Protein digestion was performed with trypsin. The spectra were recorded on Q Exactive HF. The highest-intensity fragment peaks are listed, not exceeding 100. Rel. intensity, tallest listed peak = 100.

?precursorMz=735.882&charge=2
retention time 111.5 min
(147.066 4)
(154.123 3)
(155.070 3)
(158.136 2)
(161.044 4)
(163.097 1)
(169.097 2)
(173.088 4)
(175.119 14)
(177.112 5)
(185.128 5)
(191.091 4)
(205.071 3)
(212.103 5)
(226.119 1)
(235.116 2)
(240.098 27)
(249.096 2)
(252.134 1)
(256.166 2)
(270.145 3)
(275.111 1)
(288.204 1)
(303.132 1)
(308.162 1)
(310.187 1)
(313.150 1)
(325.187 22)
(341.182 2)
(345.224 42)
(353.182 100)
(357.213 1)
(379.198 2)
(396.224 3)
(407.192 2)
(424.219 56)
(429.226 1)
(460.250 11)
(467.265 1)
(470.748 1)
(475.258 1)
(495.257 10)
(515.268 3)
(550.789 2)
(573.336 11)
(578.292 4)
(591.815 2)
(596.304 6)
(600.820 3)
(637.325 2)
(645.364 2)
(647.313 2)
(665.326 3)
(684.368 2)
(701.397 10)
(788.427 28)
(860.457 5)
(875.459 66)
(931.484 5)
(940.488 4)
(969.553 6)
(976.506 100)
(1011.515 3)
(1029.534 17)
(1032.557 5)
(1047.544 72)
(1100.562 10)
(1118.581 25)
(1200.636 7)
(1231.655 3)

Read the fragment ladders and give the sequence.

With a charge of 2+, the precursor at m/z 735.882 amounts to 1469.749 Da as a neutral molecule.

y series, read from the C-terminus, beginning at water plus a proton (19.018):
y1 175.119: +156.101 = R
y2 288.204: +113.085 = L/I
y3 345.224: +57.020 = G
y4 460.250: +115.026 = D
y5 573.336: +113.086 = L/I
y6 701.397: +128.061 = Q
y7 788.427: +87.030 = S
y8 875.459: +87.032 = S
y9 976.506: +101.047 = T
y10 1047.544: +71.038 = A
y11 1118.581: +71.037 = A
y12 1231.655: +113.074 = L/I
Remainder from the last y ion to MH+: 239.10 = a gap that this step does not resolve

b ladder (N-terminus first), start = proton (1.007):
b(n) 240.098: +239.091 = a gap that this step does not resolve
b(n) 353.182: +113.084 = L/I
b(n) 424.219: +71.037 = A
b(n) 495.257: +71.038 = A
b(n) 596.304: +101.047 = T
b(n) 1011.515: +415.211 = a gap that this step does not resolve

That gives (239.091 Da)LAATSSQLDGLR; these steps do not settle the rest. I and L are not distinguished.

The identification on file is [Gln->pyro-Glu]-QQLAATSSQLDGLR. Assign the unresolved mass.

- [Gln->pyro-Glu]-QQ: calculated 239.091, observed 239.091
Its calculated mass is 1469.747 Da, and the precursor gives 1469.749.

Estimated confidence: secure, 99%
Ions assigned: 353.182 [b(3)], 976.506 [y(9)], 1047.544 [y(10)], 875.459 [y(8)], 424.219 [b(4)], 345.224 [y(3)], 788.427 [y(7)], 240.098 [b(2)], 1118.581 [y(11)], 325.187 [a(3)], 1029.534 [y(10)-H2O], 175.119 [y(1)], 573.336 [y(5)], 460.250 [y(4)], 495.257 [b(5)], 701.397 [y(6)], 1100.562 [y(11)-H2O], 596.304 [b(6)], 185.128 [internal LA], 212.103 [a(2)], 578.292 [b(6)-H2O], 1011.515 [b(10)], 396.224 [a(4)], 515.268 [y(10)-H2O^2+], 665.326 [b(7)-H2O], 1231.655 [y(12)], 550.789 [y(11)-H2O^2+], 256.166 [internal LAA], 684.368 [y(6)-NH3], 407.192 [b(4)-NH3], 357.213 [internal LAAT], 288.204 [y(2)], 303.132 [internal SSQ], 429.226 [y(8)-H2O^2+]